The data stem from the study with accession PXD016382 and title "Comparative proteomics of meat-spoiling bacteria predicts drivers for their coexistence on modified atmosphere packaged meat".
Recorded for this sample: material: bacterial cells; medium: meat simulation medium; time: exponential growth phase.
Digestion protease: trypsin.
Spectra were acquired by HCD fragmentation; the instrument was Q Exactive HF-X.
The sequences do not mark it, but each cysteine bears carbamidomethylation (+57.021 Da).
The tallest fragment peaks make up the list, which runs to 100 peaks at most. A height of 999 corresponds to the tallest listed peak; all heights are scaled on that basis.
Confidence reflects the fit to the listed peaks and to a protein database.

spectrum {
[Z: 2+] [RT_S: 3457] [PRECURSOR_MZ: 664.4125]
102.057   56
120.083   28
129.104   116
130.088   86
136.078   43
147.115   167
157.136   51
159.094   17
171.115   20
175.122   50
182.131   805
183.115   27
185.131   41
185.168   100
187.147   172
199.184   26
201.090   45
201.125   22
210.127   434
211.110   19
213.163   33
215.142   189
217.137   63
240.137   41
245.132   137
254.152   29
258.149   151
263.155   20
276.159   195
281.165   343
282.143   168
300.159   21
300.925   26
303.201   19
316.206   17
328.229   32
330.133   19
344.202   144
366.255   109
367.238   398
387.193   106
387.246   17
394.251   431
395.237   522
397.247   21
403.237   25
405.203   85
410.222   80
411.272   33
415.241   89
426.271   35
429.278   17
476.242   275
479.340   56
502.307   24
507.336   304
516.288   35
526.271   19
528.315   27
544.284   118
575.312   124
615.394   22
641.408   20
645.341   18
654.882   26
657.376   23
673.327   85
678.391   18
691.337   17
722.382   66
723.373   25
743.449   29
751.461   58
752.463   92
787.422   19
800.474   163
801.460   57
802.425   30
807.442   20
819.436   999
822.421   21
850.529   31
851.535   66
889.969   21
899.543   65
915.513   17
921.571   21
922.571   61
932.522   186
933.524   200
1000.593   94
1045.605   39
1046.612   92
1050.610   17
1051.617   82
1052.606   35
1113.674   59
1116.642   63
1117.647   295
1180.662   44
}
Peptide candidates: {"TLLTVGQLVIDR": "very likely, 90%"}
PTMs: none
Elemental formula: C59H106N16O18
Calculated monoisotopic mass: 1326.7871 Da
Mass error: +17.6 ppm
Explained intensity: 10%
Bond coverage: 9 of 11
Neutral mass: 1326.810 Da
Order not shown by the fragments: T1-L2, I10-D11
Annotated peaks: 215.142 = b2; 187.147 = a2; 800.474 = y7; 1000.593 = y9; 899.543 = y8; 1113.674 = y10; 175.122 = y1; 411.272 = b4-H2O; 328.229 = b3; 743.449 = y6; 403.237 = y3; 502.307 = y4; 615.394 = y5; 429.278 = b4